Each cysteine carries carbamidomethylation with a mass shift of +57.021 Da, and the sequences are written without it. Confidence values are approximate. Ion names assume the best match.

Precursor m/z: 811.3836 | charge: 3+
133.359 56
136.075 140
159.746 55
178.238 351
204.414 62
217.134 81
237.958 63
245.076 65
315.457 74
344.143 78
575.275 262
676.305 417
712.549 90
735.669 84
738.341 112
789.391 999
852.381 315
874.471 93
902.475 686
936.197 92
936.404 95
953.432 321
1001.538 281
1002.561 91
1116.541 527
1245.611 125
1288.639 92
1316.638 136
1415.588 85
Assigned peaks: y5 575.275, y6 +Y 738.341, y7 +N 852.381, y8 +T 953.432, b5 676.305, b6 +I 789.391, b7 +L 902.475, b8 +V 1001.538, b10 +DE 1245.611, b11 +A 1316.638, y8-NH3 936.404, internal-DE 245.076, internal-VDE 344.143, Y immonium 136.075
First choice: RFEENILVDEAYTNYGQQDK
Conf.: 0.99
Mods: none | Formula: C106H158N28O38 | Monoisotopic mass: 2431.1292 Da | Precursor error: -0.1 ppm | Matched intensity: 68% | Cleavages seen: 10 of 19 | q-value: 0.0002 | Order taken from the database: R1-N5, D9-E10, G16-K20

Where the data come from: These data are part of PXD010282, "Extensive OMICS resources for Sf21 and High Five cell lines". Species in the dataset: Spodoptera frugiperda and Trichoplusia ni. Sample details: strain: High Five; material: cells; extract: tryptic peptides, high pH reversed-phase prefractionated; method: MaxQuant Andromeda peak list, HCD FTMS. The peptides come from proteins digested with trypsin. Charge deconvolution was applied to those fragments whose charge was readable.